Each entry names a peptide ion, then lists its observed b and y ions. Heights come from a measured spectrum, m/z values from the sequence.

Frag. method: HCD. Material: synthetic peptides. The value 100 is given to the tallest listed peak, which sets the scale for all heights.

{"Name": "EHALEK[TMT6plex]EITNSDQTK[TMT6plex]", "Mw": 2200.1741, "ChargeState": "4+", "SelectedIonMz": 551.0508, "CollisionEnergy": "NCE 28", "msms": [[477.323, 100, "y2"], [376.276, 81, "y1"], [533.790, 78, "b7^2+"], [590.332, 63, "b8^2+"], [267.109, 26, "b2"], [640.856, 26, "b9^2+"], [798.907, 26, "b12^2+"], [697.878, 19, "b10^2+"], [338.146, 15, "b3"], [469.269, 15, "b6^2+"], [239.165, 11, "y2^2+"], [303.195, 11, "y3^2+"], [494.598, 11, "b11^3+"], [532.940, 11, "b12^3+"], [741.393, 11, "b11^2+"], [427.573, 7, "b9^3+"], [451.230, 7, "b4"], [720.409, 7, "y4"], [609.309, 4, "b14^3+"], [807.441, 4, "y5"], [862.936, 4, "b13^2+"]]}

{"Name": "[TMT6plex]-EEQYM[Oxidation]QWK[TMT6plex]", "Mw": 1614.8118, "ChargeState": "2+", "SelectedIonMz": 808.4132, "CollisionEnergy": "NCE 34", "msms": [[376.276, 100, "y1"], [359.213, 74, "b1"], [488.255, 70, "b2"], [616.314, 62, "b3"], [562.355, 52, "y2"], [779.377, 41, "b4"], [690.414, 30, "y3"], [837.449, 6, "y4"], [1054.471, 6, "b6"], [926.413, 5, "b5"], [1000.512, 4, "y5"], [1128.571, 3, "y6"], [1240.551, 3, "b7"], [1257.614, 2, "y7"]]}

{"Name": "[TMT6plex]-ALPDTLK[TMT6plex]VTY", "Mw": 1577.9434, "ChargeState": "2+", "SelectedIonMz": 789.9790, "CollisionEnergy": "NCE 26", "msms": [[1165.667, 100, "y8"], [414.291, 69, "b2"], [648.918, 53, "b8^2+"], [699.442, 40, "b9^2+"], [953.587, 38, "y6"], [626.371, 34, "b4"], [599.384, 32, "b7^2+"], [301.207, 23, "b1"], [1278.751, 20, "y9"], [639.879, 8, "y9^2+"], [840.503, 7, "b6"], [739.455, 6, "y4"], [727.419, 2, "b5"]]}

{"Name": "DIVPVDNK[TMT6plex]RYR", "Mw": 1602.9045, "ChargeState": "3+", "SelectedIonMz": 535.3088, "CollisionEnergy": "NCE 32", "msms": [[638.870, 100, "y8^2+"], [229.118, 23, "b2"], [688.404, 22, "y9^2+"], [483.296, 14, "y5^2+"], [175.119, 6, "y1"], [540.809, 4, "y6^2+"], [590.343, 4, "y7^2+"], [328.187, 2, "b3"], [715.404, 2, "b10^2+"]]}